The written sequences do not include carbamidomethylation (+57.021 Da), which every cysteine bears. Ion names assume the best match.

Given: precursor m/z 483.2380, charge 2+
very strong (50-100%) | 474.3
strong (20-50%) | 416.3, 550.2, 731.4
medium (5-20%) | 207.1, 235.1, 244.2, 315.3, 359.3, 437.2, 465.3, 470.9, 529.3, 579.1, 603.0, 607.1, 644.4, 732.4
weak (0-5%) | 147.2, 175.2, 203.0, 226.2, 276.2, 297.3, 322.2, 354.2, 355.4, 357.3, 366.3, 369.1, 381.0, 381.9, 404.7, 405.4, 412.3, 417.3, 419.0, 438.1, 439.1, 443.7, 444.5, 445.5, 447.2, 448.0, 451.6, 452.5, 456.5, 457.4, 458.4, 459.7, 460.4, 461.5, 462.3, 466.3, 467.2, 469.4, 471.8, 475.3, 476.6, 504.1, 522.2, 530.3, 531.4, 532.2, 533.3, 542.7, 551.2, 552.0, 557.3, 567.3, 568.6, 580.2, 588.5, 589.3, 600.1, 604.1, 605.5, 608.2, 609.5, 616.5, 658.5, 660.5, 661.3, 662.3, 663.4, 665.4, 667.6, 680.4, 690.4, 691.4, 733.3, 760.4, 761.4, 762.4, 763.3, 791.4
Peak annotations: 175.2 (y1); 207.1 (a2); 235.1 (b2); 244.2 (y2-H2O); 322.2 (b3); 359.3 (y3); 416.3 (y4); 417.3 (y4 M+1); 437.2 (b4); 438.1 (b4 M+1); 474.3 (parent-H2O++); 529.3 (y5); 530.3 (y5 M+1); 532.2 (b5-H2O); 533.3 (b5-H2O M+1); 550.2 (b5); 551.2 (b5 M+1); 607.1 (b6); 608.2 (b6 M+1); 644.4 (y6); 731.4 (y7); 732.4 (y7 M+1)
Possible sequences:
- AYSDIGPSR (0.99)
Calculated monoisotopic mass: 964.4614 Da
Bond coverage: 6 of 8
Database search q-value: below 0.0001
Measured neutral mass: 964.461 Da
Order taken from the database: A1-Y2, P7-S8

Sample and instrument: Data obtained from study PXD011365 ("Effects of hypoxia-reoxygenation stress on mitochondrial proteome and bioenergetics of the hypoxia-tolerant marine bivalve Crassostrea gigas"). This one is from Magallana gigas. Experimental condition: material: gill mitochondria; extract: phosphoprotein-enriched mitochondrial proteins. Digestion enzyme: trypsin. Low-resolution MS/MS; allow 0.5 m/z on fragment masses.